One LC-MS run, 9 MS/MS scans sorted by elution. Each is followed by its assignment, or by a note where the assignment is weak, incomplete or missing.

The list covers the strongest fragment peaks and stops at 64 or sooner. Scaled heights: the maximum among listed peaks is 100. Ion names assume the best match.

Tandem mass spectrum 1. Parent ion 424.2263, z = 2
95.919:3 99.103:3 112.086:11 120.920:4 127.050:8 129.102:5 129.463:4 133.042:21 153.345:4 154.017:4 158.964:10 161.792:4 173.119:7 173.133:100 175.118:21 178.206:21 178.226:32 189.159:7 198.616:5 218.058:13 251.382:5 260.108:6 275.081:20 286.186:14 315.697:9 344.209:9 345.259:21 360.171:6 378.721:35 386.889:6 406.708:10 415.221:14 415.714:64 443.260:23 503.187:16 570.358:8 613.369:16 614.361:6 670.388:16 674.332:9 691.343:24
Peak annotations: no assignments
Peptide call: no confident match

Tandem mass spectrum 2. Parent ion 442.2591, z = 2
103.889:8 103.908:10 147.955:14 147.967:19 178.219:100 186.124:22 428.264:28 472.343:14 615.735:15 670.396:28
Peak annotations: a2 at 186.124, y4 at 428.264, y5 at 670.396
Peptide call: NVK[GG]GPVR
Match confidence: 80%
Close rivals: anything else (confidence 20%)

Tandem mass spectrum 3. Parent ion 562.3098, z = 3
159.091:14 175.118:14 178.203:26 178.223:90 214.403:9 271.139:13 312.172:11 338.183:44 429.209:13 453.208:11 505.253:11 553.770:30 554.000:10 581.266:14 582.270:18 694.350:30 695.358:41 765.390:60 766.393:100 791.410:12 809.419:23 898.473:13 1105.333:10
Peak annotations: no assignments
Peptide call: unidentified

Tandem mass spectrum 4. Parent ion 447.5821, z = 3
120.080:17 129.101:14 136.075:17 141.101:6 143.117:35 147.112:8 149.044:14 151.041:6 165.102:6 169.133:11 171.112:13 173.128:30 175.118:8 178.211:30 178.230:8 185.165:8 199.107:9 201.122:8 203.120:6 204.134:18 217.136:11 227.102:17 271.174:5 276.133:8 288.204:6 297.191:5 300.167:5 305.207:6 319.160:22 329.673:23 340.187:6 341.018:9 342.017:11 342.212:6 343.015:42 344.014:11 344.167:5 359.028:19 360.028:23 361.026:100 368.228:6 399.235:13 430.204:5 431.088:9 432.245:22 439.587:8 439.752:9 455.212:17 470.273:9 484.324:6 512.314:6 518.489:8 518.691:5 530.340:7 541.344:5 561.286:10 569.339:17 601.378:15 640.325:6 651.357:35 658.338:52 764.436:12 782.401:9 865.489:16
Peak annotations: immonium F at 120.080, immonium Y at 136.075, a2 at 173.128, y1 at 175.118, b2 at 201.122, y2-NH3 at 271.174, y2 at 288.204, y3 at 530.340, y4 at 601.378, y5 at 764.436, y6 at 865.489
Peptide call: TVFQTYAK[GG]LR
Match confidence: 95%
Mods: a diglycine remnant of ubiquitin on K8; Monoisotopic mass: 1339.7248 Da; Mass error: -0.3 ppm

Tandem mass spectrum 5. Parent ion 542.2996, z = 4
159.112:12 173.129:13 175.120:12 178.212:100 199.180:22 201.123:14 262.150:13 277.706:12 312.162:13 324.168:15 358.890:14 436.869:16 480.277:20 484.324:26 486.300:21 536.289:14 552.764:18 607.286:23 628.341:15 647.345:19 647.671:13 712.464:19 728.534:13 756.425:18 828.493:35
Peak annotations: no assignments
Peptide call: no peptide assigned

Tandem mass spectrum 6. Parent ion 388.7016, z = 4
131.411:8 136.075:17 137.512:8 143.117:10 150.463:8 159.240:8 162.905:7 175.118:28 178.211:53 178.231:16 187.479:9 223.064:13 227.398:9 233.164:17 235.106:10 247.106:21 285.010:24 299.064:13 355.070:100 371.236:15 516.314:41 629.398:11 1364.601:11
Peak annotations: no assignments
Peptide call: no peptide assigned

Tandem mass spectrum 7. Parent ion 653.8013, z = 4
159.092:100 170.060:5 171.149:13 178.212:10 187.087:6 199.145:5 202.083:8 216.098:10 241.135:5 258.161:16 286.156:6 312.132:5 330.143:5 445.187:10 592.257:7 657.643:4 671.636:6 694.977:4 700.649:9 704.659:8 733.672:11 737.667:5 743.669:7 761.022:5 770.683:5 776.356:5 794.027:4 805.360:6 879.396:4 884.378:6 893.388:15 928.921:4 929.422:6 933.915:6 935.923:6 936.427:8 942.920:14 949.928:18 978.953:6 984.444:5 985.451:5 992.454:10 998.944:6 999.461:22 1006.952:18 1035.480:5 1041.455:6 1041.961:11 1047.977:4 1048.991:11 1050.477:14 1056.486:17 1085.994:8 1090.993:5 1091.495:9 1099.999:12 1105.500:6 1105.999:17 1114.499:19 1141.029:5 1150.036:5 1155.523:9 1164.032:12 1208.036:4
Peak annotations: no assignments
Peptide call: unidentified

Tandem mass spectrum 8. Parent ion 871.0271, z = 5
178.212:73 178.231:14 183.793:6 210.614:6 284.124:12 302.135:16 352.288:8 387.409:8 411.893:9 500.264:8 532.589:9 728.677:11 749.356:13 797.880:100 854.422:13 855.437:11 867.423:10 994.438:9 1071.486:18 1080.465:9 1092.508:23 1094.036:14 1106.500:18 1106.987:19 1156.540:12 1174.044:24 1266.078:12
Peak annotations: no assignments
Peptide call: none found

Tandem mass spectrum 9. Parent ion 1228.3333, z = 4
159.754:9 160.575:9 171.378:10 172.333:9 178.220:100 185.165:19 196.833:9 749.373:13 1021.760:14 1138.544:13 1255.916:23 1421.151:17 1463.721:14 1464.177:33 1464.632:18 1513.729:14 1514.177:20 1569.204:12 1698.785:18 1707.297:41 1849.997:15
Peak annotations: no assignments
Peptide call: no confident match

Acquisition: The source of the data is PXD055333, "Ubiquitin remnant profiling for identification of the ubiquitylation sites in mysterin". This one is from Homo sapiens. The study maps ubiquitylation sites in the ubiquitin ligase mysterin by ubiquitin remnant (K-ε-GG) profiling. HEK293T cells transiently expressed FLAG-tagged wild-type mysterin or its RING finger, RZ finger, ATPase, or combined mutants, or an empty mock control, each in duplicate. Recorded for this sample: strain: HEK293T; material: cells; genotype: mysterin RZ finger mutant (H4509A) overexpression; extract: K-ε-GG ubiquitin remnant peptide enrichment. Proteins were digested with trypsin. Instrument and fragmentation method: Orbitrap Fusion Lumos, HCD.